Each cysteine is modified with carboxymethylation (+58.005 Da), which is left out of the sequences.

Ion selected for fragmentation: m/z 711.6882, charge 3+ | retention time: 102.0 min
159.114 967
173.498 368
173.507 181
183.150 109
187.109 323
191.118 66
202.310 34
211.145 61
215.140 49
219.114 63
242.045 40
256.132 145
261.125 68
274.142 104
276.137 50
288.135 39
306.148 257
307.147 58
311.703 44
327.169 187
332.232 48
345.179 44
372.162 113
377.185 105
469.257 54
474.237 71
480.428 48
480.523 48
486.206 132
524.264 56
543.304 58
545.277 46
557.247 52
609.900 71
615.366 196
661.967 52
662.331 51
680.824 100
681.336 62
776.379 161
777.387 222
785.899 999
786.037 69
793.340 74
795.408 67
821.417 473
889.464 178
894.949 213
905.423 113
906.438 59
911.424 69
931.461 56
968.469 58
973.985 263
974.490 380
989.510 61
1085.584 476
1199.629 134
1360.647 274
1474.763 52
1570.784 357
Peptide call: SVSAFAPICNPVLCPWGKK
Reliability: confident
Calculated mass: 2132.0435 Da; Precursor error: -0.3 ppm; Share of listed intensity explained: 79%; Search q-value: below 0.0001; Precursor neutral mass: 2132.043 Da; Residues whose order the peaks leave open: S1-V2, P7-I8, P11-V12, P15-W16, G17-K19
Assigned peaks: 159.114 = a2 | 183.150 = int. PI-CO | 187.109 = b2 | 191.118 = int. AF-CO | 211.145 = int. PI | 219.114 = int. AF | 256.132 = b3-H2O | 274.142 = b3 | 288.135 = int. SAF-H2O | 306.148 = int. SAF | 327.169 = b4-H2O | 332.232 = y3 | 345.179 = b4 | 372.162 = int. PIC | 377.185 = int. SAFA | 469.257 = int. PWGK | 474.237 = b5-H2O | 486.206 = int. PICN | 543.304 = y9^2 | 545.277 = b6-H2O | 615.366 = y5 | 680.824 = y11^2 | 776.379 = y6 | 777.387 = y13-NH3^2 | 785.899 = y13^2 | 821.417 = y14^2 | 889.464 = y7 | 894.949 = y15^2 | 973.985 = y17^2 | 974.490 = y17^2+i | 1085.584 = y9 | 1199.629 = y10 | 1360.647 = y11 | 1570.784 = y13

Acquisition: The analysed material came from Sus scrofa. Conditions of this sample: material: vocal fold; treatment: native (not decellularized). Protein cleavage by trypsin. Run on Orbitrap Fusion.